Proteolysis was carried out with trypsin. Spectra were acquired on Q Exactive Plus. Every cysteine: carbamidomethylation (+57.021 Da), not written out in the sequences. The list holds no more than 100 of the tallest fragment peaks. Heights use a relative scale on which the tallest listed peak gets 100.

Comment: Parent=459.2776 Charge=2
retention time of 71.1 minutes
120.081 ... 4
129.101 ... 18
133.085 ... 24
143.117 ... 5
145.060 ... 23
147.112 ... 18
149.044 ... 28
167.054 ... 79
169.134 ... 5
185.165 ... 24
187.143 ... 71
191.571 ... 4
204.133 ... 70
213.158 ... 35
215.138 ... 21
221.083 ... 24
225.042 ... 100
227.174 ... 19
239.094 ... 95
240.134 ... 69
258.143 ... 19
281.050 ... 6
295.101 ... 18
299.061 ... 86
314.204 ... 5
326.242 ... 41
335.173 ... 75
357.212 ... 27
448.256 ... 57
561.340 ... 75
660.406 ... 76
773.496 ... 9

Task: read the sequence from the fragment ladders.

The precursor ion at m/z 459.2776 carries charge 2+, so its neutral mass is 916.541 Da.

The y series goes from the C-terminus, and its starting value is water plus a proton (19.018):
y1 147.112: +128.094 = K
y2 204.133: +57.021 = G
y3 335.173: +131.040 = M
y4 448.256: +113.083 = L/I
y5 561.340: +113.084 = L/I
y6 660.406: +99.066 = V
y7 773.496: +113.090 = L/I
Delta (MH+ - last y): 144.05 = a gap consistent with G + S

The b ladder begins at 1.007 (a proton) and is read from the N-terminus:
b 145.060: +144.053 = a gap consistent with G + S
b 258.143: +113.083 = L/I
b 357.212: +99.069 = V

From these steps alone: [gap 144.053]LVLLMGK. L stands for leucine or isoleucine, which have the same mass.

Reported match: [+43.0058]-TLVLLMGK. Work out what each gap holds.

[+43.0058]-T accounts for the 144.053 gap (calc. 144.053).
Calculated mass 916.542 Da; observed 916.541 Da.

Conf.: fairly high
Labelled peaks:
mz,ion
660.406,y6
335.173,y3
561.340,y5
204.133,y2
240.134,b2-H2O
448.256,y4
326.242,int. LVL
213.158,int. LV
357.212,b3
185.165,int. LV-CO
145.060,b1
227.174,int. LL
258.143,b2
129.101,y1-H2O
147.112,y1
773.496,y7